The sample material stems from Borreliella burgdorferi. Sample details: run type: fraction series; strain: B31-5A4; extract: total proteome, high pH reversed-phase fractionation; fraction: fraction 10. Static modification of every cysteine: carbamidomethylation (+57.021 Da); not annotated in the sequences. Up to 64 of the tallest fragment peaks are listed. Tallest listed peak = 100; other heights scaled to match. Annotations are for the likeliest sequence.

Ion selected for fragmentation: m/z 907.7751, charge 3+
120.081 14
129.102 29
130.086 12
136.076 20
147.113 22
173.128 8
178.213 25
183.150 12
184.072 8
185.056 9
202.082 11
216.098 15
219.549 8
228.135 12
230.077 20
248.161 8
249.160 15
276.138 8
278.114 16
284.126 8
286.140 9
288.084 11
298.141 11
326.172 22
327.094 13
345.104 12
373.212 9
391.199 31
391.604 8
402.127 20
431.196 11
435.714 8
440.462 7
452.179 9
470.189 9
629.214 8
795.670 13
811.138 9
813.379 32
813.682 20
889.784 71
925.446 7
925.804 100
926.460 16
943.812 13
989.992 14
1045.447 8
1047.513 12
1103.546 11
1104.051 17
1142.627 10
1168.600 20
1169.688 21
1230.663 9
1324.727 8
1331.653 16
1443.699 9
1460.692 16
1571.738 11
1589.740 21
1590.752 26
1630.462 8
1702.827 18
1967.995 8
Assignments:
m/z 147.113: y1 +K
m/z 248.161: y2 +T
m/z 813.379: y7
m/z 926.460: y8 +I
m/z 1168.600: y10 +NK
m/z 1331.653: y11 +Y
m/z 1460.692: y12 +E
m/z 1589.740: y13 +E
m/z 1702.827: y14 +I
m/z 989.992: y16++ +YL
m/z 1103.546: y18++ +IN
m/z 230.077: b2 +ND
m/z 345.104: b3 +D
m/z 402.127: b4 +G
m/z 129.102: y1-H2O
m/z 130.086: y1-NH3
m/z 298.141: y5-NH3++
m/z 1571.738: y13-H2O
m/z 327.094: b3-H2O
m/z 202.082: a2
m/z 286.140: internal DGL
m/z 288.084: internal DDG
m/z 391.199: internal INY
m/z 136.076: imm(Y)
m/z 1104.051: y18++ iso1
m/z 1590.752: y13 iso1
Sequence: NDDGLINYLIEEYNKISNSNYTK as its M+1 isotope
How sure: 80%
Alternatives: NDDGLIN[Deamidated]YLIEEYNKISNSNYTK, probability 10%
Neutral mass: 2720.303 Da (M+1 peak)